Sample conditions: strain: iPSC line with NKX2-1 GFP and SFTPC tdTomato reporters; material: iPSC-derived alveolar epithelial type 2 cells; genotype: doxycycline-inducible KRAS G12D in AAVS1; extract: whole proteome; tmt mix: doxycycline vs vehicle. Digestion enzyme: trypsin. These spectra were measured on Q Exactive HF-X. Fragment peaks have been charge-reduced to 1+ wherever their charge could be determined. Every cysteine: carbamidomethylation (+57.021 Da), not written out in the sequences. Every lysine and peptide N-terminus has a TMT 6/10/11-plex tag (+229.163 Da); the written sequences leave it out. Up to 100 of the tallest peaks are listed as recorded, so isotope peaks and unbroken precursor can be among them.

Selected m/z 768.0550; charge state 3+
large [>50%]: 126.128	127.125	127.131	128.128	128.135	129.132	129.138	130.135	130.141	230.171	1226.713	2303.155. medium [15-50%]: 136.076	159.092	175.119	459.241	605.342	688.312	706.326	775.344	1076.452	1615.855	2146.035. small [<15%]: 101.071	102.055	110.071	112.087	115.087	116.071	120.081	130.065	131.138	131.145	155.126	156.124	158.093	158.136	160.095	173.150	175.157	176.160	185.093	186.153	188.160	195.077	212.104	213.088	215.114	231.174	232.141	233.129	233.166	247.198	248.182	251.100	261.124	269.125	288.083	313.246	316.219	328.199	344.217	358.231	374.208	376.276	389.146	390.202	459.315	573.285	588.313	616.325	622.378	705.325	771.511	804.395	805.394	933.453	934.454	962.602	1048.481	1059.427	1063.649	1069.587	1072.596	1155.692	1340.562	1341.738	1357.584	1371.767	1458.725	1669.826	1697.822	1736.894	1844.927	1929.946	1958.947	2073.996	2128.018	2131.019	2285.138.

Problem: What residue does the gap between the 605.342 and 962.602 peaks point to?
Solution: The peaks are 357.260 apart, matching lysine (K) with a TMT 6/10/11-plex tag with residue mass 357.258.

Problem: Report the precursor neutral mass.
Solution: 2301.143 Da [(m/z − 1.00728) × 3].

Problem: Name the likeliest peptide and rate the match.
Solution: NDNDSWDYTKPYLGR - 99%

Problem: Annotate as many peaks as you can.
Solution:
129.13,reporter
230.17,whole tag
130.14,reporter
127.13,reporter
130.14,reporter
128.13,reporter
127.13,reporter
129.14,reporter
126.13,reporter
1226.71,y8
128.14,reporter
688.31,b4
605.34,y5
1076.45,b7
175.12,y1
459.24,b2
159.09,imm. W
136.08,imm. Y
775.34,b5
261.12,internal PY
344.22,b1
1341.74,y9
1063.65,y7
231.17,whole tag M+1
1697.82,b10
233.13,internal PY-CO
962.60,y6
232.14,y2
588.31,y5-NH3
158.09,y1-NH3
1669.83,a10
573.29,b3
459.32,internal TK
131.14,reporter
112.09,imm. R-NH3
374.21,internal PYL
1958.95,y14
215.11,y2-NH3
622.38,internal YTK
328.20,y3-NH3
316.22,a1
1059.43,b7-NH3
131.15,reporter
160.10,imm. W M+1
1340.56,b9
389.15,internal DSW

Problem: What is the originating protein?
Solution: Heterogeneous nuclear ribonucleoprotein L-like (HNRNPLL, Q8WVV9), residues 252 to 266.

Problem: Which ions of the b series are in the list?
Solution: b1, b2, b3, b4, b5, b7, b9 and b10.